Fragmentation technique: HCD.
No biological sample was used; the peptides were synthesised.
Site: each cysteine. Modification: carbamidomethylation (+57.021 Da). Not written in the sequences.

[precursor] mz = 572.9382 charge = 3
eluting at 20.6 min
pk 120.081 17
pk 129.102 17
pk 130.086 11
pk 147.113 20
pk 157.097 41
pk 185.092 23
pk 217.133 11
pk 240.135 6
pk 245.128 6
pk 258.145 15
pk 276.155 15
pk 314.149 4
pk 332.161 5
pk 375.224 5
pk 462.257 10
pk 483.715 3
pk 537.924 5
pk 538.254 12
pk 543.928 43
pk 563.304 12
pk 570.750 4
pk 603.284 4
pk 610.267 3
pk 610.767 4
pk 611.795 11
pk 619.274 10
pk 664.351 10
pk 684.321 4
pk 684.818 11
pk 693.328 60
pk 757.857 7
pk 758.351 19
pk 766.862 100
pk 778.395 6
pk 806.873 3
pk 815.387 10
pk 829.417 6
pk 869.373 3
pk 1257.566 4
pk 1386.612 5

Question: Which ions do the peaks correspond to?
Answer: y1 +K at 147.11; y2 +E at 276.16; y3 +V at 375.22; y4 +S at 462.26; y5 +T at 563.30; y6 +T at 664.35; y7 +N at 778.40; y10^2 +RCQ at 611.80; y11^2 +Y at 693.33; y12^2 +F at 766.86; y13^2 +P at 815.39; y13^3 at 543.93; b2 +SP at 185.09; b3 +F at 332.16; y1-18 at 129.10; y1-17 at 130.09; y2-18 at 258.15; y10-17^2 at 603.28; y11-18^2 at 684.32; y11-17^2 at 684.82; y12-18^2 at 757.86; y12-17^2 at 758.35; y13-17^2 at 806.87; b3-18 at 314.15; b10-18^2 at 619.27; a2 at 157.10; internal PF-28 at 217.13; internal PF at 245.13; imm. F at 120.08

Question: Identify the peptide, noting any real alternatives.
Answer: SPFYRCQNTTSVEK - confident, 99%